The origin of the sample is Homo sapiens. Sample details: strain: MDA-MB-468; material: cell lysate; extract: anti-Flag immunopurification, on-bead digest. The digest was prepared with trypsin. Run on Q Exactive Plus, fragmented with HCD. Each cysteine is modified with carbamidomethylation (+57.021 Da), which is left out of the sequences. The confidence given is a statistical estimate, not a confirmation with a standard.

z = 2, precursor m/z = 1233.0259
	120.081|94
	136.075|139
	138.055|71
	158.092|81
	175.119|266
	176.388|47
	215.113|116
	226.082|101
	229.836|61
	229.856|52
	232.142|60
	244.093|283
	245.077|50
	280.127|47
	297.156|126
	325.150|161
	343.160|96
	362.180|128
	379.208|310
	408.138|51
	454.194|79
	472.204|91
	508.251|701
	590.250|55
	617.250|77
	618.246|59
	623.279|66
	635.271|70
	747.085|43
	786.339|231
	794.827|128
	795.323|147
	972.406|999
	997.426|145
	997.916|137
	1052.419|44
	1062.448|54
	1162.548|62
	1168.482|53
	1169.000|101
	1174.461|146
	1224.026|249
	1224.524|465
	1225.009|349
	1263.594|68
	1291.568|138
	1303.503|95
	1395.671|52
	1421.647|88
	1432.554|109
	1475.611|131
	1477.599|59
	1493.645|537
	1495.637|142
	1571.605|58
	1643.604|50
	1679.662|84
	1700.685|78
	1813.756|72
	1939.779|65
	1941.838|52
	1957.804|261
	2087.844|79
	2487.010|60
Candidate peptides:
* ENVEYIEREESDGEYDEFGR, confident
Mods: none; Formula: C104H149N27O43; Calculated monoisotopic mass: 2464.0303 Da; Precursor error: +2.8 ppm; Intensity explained: 79%; Bond coverage: 16 of 19; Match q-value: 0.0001
Labelled peaks: 175.119: y1 | 232.142: y2 | 379.208: y3 | 508.251: y4 | 623.279: y5 | 786.339: y6 | 972.406: y8 | 1174.461: y10 | 1303.503: y11 | 1432.554: y12 | 794.827: y13^2 | 997.426: y16^2 | 1168.482: y19^2 | 244.093: b2 | 343.160: b3 | 472.204: b4 | 635.271: b5 | 1162.548: b9 | 1291.568: b10 | 1493.645: b12 | 1957.804: b16 | 158.092: y1-17 | 215.113: y2-17 | 362.180: y3-17 | 1571.605: y13-17 | 1700.685: y14-17 | 1813.756: y15-17 | 226.082: b2-18 | 325.150: b3-18 | 454.194: b4-18 | 617.250: b5-18 | 618.246: b5-17 | 1475.611: b12-18 | 1939.779: b16-18 | 1224.026: p-18^2 | 1224.524: p-17^2 | 245.077: internal-DE | 408.138: internal-EYD | 120.081: imm F | 136.075: imm Y | 795.323: y13^2 isotope